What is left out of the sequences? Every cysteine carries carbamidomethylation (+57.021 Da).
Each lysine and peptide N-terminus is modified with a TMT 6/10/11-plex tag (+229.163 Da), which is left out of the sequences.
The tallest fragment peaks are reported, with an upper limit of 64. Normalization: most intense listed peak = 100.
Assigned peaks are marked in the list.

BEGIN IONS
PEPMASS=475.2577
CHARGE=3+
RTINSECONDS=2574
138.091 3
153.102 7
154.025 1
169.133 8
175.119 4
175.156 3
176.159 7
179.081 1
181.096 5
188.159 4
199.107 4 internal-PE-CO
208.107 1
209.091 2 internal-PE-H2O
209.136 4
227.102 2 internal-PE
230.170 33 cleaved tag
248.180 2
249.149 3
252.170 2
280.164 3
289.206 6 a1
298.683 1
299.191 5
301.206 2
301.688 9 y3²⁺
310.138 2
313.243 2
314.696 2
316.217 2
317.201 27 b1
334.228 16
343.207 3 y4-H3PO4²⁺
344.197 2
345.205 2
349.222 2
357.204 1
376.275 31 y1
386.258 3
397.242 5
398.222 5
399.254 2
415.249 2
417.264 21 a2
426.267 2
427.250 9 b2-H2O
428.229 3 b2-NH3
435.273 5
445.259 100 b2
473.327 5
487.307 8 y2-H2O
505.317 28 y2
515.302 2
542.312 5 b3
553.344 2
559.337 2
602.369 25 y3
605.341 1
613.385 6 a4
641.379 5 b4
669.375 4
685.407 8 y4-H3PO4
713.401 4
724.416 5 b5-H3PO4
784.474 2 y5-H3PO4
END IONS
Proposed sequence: SQPVT[+79.9663]PEK
Chance of being right: 0.99
Close rivals: none
PTMs: phosphorylation on T5; Molecular formula: C54[13C]8H105N12[15N]2O21P; Calculated monoisotopic mass: 1422.7525 Da; Mass error: -0.9 ppm; Intensity explained: 71%; Cleavages seen: 7 of 7; Order not fixed by the main ion series: none

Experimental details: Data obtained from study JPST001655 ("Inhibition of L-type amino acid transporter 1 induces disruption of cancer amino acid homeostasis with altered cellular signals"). Sample from Homo sapiens. Recorded for this sample: material: biliary tract cancer cells; strain: KKU-055; time: 30 min; extract: Fe(III)-IMAC phosphopeptide enrichment. Proteins were subjected to digestion with trypsin. For these measurements the instrument was Q Exactive.